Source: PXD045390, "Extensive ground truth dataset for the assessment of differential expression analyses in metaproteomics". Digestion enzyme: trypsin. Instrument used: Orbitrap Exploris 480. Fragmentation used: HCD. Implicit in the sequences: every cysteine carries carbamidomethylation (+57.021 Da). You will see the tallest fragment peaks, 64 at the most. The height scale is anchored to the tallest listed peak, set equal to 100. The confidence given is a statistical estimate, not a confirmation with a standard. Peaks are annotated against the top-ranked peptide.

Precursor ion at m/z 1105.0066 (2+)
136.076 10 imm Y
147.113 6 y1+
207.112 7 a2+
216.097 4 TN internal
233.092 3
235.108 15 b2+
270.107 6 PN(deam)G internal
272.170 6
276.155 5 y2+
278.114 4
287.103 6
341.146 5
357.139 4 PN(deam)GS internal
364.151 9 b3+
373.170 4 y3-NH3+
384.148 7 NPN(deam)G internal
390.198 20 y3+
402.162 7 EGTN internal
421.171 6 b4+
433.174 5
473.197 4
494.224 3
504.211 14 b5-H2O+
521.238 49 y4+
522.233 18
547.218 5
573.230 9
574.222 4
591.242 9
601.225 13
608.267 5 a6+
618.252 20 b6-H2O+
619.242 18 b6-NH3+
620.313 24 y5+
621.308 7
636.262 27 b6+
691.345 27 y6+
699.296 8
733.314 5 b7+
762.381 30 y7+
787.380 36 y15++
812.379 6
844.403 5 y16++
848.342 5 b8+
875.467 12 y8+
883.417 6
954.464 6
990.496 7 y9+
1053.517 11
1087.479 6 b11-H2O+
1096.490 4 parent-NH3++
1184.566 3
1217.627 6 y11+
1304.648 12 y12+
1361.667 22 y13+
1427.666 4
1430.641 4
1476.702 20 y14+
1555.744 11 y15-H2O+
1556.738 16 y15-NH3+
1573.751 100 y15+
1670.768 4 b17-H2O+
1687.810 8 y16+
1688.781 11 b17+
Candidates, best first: {"YAEGTNPN(deam)GSINDIAAVMNEK": "near certain, 99%"}
Modifications: deamidation on N8; Chemical formula: C92H145N25O36S; Cleavages seen: 18 of 20; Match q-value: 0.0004